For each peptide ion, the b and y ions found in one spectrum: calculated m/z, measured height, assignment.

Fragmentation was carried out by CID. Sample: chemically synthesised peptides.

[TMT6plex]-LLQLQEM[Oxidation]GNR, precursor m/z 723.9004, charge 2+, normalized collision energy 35
1272.682   16.0 b9
1158.639   4.0 b8
1104.547   60.0 y9
1101.618   15.0 b7
991.463   31.0 y8
954.582   100.0 b6
863.404   24.0 y7
825.540   45.0 b5
750.320   14.0 y6
697.481   49.0 b4
622.261   14.0 y5
584.397   57.0 b3
493.219   39.0 y4
456.338   45.0 b2
432.206   1.0 y7(2+)
346.183   7.0 y3
343.254   57.0 b1
311.634   3.0 y5(2+)
289.162   4.0 y2

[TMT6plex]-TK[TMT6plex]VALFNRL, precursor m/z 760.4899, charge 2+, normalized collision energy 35
1232.777   8.0 b7
1189.762   7.0 y8
1118.734   10.0 b6
971.665   16.0 b5
858.581   15.0 b4
832.504   12.0 y7
787.544   12.0 b3
733.436   14.0 y6
694.943   100.0 b8(2+)
688.476   18.0 b2
662.398   8.0 y5
616.892   14.0 b7(2+)
595.385   10.0 y8(2+)
559.871   16.0 b6(2+)
549.314   10.0 y4
486.336   18.0 b5(2+)
429.794   12.0 b4(2+)
402.246   4.0 y3
331.218   3.0 b1
288.203   2.0 y2

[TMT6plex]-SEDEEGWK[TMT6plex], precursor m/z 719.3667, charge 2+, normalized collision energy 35
1121.531   7.0 y7
1062.458   14.0 b7
992.489   17.0 y6
877.462   78.0 y5
876.378   15.0 b6
819.357   33.0 b5
748.419   21.0 y4
690.314   22.0 b4
619.377   49.0 y3
562.355   26.0 y2
561.272   100.0 b3
446.245   14.0 b2
376.276   22.0 y1
317.202   6.0 b1